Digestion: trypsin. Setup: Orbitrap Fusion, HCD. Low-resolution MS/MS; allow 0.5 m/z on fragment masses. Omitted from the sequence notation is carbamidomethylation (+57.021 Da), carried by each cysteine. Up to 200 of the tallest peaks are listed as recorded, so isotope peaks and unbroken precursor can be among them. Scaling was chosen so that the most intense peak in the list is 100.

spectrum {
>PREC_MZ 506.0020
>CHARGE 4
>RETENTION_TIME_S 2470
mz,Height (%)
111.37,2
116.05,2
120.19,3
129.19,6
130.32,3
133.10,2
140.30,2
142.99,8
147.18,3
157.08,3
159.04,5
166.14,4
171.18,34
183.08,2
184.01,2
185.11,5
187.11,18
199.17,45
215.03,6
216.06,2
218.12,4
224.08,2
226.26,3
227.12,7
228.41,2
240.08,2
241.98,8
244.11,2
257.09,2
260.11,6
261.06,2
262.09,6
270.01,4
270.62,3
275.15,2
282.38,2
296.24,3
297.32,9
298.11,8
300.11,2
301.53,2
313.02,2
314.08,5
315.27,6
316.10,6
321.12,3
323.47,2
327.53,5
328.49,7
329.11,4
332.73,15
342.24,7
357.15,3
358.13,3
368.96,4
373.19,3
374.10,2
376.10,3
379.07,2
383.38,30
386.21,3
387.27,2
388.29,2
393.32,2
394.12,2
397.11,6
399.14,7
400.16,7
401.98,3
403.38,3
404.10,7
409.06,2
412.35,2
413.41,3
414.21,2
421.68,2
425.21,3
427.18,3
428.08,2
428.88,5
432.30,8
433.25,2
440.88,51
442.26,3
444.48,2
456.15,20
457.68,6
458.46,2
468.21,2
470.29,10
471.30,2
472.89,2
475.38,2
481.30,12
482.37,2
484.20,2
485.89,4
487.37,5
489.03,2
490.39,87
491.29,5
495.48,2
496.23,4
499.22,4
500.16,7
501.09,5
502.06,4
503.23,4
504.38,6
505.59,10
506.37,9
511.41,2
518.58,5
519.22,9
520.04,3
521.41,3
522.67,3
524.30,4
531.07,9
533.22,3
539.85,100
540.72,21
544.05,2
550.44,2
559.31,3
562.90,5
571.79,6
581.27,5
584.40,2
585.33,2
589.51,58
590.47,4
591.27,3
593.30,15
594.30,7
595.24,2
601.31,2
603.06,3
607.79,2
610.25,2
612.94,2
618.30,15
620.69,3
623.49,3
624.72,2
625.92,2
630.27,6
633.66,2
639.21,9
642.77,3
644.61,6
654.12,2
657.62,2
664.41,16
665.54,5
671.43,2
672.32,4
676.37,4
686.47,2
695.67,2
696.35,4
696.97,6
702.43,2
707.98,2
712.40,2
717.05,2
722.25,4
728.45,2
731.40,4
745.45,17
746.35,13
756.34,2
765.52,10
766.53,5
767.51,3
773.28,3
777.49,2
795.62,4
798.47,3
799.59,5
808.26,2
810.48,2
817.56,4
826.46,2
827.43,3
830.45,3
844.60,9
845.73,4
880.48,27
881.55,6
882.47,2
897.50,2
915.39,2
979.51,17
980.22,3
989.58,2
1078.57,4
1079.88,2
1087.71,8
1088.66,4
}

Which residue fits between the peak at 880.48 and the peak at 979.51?
Measured gap 99.03 versus residue mass 99.07: a match to valine (V).

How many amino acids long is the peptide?
19 residues long.

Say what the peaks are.
mz,ion
456.15,y4
593.30,y5
297.32,y5(2+)
664.41,y6
332.73,y6(2+)
765.52,y7
383.38,y7(2+)
880.48,y8
440.88,y8(2+)
979.51,y9
490.39,y9(2+)
1078.57,y10
539.85,y10(2+)
589.51,y11(2+)
639.21,y12(2+)
342.24,b3
470.29,b5
745.45,b7
481.30,y9-18(2+)
199.17,a2
531.07,y10-18(2+) or y15-18(3+)
471.30,b5 M+1
594.30,y5 M+1
665.54,y6 M+1
766.53,y7 M+1
881.55,y8 M+1

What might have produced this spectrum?
1. LIDAGCDVVVVDTAHGHSR (0.99)

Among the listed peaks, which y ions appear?
y4, y5, y6, y7, y8, y9, y10, y11 and y12.

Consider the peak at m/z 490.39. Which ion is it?
Peak at m/z 490.39, assigned y9(2+): the last 9 residues (VDTAHGHSR), charge 2+.